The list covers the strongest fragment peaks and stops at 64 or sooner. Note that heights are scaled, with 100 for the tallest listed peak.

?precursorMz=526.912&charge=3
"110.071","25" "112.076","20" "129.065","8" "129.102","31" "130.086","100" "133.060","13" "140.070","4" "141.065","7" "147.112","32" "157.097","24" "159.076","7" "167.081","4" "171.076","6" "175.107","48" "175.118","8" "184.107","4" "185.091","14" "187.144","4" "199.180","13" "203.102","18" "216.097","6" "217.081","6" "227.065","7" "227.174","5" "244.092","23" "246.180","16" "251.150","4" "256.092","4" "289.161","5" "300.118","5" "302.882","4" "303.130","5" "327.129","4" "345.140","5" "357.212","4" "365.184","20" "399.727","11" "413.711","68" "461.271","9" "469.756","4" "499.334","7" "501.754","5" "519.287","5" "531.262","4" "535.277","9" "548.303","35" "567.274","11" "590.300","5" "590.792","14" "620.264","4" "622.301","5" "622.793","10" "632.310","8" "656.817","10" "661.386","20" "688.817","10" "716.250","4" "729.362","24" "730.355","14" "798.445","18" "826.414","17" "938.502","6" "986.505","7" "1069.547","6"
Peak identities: 147.112 (y1 +K); 246.180 (y2 +V); 461.271 (y4 +SQ); 548.303 (y5 +S); 661.386 (y6 +I); 798.445 (y7 +H); 399.727 (y7²⁺); 986.505 (y9 +GM); 567.274 (y10²⁺ +M[Oxidation]); 688.817 (y12²⁺ +DQ); 203.102 (b2 +TT); 129.102 (y1-H2O); 130.086 (y1-NH3); 357.212 (y3-NH3); 1069.547 (y10-CH4SO); 535.277 (y10-CH4SO²⁺); 622.301 (y11-H2O²⁺); 622.793 (y11-NH3²⁺); 656.817 (y12-CH4SO²⁺); 185.091 (b2-H2O); 300.118 (b3-H2O); 175.107 (a2); 216.097 (internal SQ); 217.081 (internal TD); 244.092 (internal DQ); 251.150 (internal HI); 303.130 (internal SSQ); 327.129 (internal TDQ-H2O); 345.140 (internal TDQ); 110.071 (H immonium)
Assignment: TTDQM[Oxidation]GMHISSQVK
Confidence in the match: moderate
Alternatives: TTDQMGM[Oxidation]HISSQVK (very weak)
Positional isomers that this scan does not fully resolve.
From protein: Titin (Ttn, A2ASS6); Location: 780-793; Species: Mus musculus

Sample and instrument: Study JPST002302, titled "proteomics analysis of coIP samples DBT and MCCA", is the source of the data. The material is from Mus musculus. The sample: genotype: wild type; treatment: anti-MCCA antibody pull-down. The proteins were cleaved with trypsin. Acquisition details: instrument Q Exactive, fragmentation HCD.